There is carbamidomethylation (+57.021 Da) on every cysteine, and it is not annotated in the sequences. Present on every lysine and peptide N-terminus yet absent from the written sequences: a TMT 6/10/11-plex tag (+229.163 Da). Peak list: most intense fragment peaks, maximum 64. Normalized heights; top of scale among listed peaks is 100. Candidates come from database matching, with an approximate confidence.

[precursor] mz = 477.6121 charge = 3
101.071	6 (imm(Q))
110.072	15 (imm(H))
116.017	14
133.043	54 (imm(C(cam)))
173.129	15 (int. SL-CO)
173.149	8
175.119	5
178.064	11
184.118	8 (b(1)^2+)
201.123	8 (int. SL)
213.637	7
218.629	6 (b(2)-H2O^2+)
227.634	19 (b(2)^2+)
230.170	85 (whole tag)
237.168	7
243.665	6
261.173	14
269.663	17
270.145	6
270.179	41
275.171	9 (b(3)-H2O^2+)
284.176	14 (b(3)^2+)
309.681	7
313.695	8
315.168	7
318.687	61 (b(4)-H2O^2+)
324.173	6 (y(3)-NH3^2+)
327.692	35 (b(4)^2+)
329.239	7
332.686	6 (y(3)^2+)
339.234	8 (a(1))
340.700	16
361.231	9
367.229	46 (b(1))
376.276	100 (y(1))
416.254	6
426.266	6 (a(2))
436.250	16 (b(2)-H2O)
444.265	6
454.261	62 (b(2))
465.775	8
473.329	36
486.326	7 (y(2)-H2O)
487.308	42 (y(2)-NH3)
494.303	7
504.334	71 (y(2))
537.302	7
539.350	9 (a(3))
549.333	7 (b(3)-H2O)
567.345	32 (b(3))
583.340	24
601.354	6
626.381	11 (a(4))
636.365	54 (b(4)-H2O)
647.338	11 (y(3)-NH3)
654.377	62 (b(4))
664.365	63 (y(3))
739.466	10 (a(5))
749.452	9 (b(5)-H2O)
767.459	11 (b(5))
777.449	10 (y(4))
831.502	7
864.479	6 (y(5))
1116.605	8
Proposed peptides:
1) HSLSLCQK | almost certain
Mods: only the fixed ones
Calculated monoisotopic mass: 1429.8117 Da
Error: +1.9 ppm
Cleavages seen: 7 of 7
Neutral mass: 1429.814 Da

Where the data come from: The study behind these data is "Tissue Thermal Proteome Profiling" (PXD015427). Source organism: Rattus norvegicus. The proteins underwent trypsin digestion. Fragmentation was carried out by HCD, with Q Exactive as the instrument.